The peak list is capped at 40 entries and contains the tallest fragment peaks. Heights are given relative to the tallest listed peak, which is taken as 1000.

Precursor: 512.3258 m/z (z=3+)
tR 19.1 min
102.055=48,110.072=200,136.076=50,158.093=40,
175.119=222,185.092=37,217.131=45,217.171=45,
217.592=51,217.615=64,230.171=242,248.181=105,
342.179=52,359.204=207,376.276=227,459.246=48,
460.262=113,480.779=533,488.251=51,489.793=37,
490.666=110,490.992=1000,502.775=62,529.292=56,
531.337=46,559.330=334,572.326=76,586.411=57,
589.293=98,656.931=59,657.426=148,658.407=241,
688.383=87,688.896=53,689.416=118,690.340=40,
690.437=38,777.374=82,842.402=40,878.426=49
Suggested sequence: [+229.1629]-AGM[+15.9949]SK[+229.1629]PIK[+229.1629]
Probability correct: 0.90
Modifications: a TMT 6/10/11-plex tag on the N-terminus, oxidation on M3, a TMT 6/10/11-plex tag on K5 and a TMT 6/10/11-plex tag on K8; Elemental formula: C60[13C]12H126N13[15N]3O17S; Theoretical neutral mass: 1533.9521 Da; Matched intensity: 29%; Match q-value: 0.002; Precursor neutral mass: 1533.956 Da
Fragment assignments: cleaved tag at 230.171; y1 at 376.276; prec-CH4SO³⁺ at 490.992; y3 at 586.411
Another precursor seems to contribute: [+229.1629]-ETVVTSTTEPSR (3+), giving y1 at 175.119; y3 at 359.204; b2 at 460.262; b3 at 559.330; y5 at 589.293; y6 at 690.340; y7 at 777.374; y8 at 878.426

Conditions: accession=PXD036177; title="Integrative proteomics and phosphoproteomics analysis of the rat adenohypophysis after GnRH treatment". The biological material was derived from Rattus norvegicus. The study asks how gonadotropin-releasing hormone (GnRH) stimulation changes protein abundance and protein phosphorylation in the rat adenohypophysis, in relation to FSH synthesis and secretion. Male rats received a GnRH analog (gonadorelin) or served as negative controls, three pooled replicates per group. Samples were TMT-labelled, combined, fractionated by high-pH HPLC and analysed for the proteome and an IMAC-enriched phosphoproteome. Protease: trypsin. Spectra were acquired by HCD fragmentation; the instrument was Q Exactive HF.